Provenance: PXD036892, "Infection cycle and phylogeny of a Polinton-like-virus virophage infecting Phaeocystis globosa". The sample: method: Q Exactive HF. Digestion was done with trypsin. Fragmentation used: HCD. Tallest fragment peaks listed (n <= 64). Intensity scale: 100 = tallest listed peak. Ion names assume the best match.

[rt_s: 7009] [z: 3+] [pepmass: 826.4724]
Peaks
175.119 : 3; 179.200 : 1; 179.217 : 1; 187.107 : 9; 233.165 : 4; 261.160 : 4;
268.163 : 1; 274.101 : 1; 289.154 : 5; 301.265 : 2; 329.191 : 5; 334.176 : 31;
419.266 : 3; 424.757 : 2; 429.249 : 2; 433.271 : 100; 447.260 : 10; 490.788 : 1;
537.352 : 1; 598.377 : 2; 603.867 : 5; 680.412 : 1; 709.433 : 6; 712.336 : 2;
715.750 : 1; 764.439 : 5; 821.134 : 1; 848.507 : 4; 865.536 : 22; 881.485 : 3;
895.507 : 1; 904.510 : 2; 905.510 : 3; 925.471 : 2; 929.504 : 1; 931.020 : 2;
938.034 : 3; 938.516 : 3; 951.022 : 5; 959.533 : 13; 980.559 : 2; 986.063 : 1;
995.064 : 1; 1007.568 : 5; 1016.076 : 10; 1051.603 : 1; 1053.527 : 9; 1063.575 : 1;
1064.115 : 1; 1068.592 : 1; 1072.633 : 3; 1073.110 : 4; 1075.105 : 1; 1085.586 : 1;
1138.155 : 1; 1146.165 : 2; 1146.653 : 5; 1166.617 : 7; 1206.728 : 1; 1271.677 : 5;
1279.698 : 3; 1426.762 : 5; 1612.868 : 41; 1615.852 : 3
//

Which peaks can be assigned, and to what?
y1 +R	175.119
y3 +PG	329.191
y5 +LR	598.377
y8 +PAV	865.536
y8++	433.271
y9 +D	980.559
y9++	490.788
y11 +II	1206.728
y11++	603.867
y16++	895.507
y17++ +A	931.020
y18++ +G	959.533
y19++ +I	1016.076
y21+++ +FI	764.439
b2 +SV	187.107
b3 +F	334.176
b4 +I	447.260
b12	1271.677
b15 +IID	1612.868
b20++	1075.105
y6-NH3	680.412
y8-NH3	848.507
y8-NH3++	424.757
y18-NH3++	951.022
y19-NH3++	1007.568
b4-H2O	429.249
a4	419.266
internal FI-CO	233.165
internal FI	261.160
internal PAV	268.163
internal PAVLR	537.352

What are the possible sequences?
* SVFIIGATNRPDIIDPAVLRPGR	99%